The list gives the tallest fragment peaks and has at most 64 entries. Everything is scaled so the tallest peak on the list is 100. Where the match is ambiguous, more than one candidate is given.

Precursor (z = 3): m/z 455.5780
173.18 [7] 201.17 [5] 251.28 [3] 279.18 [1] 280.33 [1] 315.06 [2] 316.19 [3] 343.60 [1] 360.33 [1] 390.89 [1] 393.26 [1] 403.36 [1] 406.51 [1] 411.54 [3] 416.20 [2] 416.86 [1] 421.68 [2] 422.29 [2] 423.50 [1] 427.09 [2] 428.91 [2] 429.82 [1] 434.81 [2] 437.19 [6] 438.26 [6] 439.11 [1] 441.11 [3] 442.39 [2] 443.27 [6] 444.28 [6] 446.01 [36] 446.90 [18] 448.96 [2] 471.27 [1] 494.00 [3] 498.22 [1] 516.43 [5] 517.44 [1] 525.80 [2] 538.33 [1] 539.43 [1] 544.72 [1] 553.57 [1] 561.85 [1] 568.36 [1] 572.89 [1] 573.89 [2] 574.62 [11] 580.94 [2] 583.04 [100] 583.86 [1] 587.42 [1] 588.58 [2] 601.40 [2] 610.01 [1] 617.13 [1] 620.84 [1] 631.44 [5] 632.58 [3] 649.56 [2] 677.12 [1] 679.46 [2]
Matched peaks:
* 173.18 = a2
* 201.17 = b2
* 443.27 = b4
* 516.43 = y4
* 517.44 = y4 13C
* 574.62 = y9-NH3^2
* 583.04 = y9^2
Ranking:
1. TVNKNEYQQIK: 99%
Mods: none
Chemical formula: C59H97N17O20
Mass error: +1.9 ppm
Share of listed intensity explained: 47%
Precursor neutral mass: 1363.712 Da
Stretches of unproven order: T1-V2, N3-K4, N5-Y7, Q8-K11

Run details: The study covers Bathymodiolus thermophilus and Bathymodiolus azoricus. Recorded for this sample: material: gill tissue. Proteolytic enzyme: trypsin. MS2 resolution: low (0.5 m/z tolerance).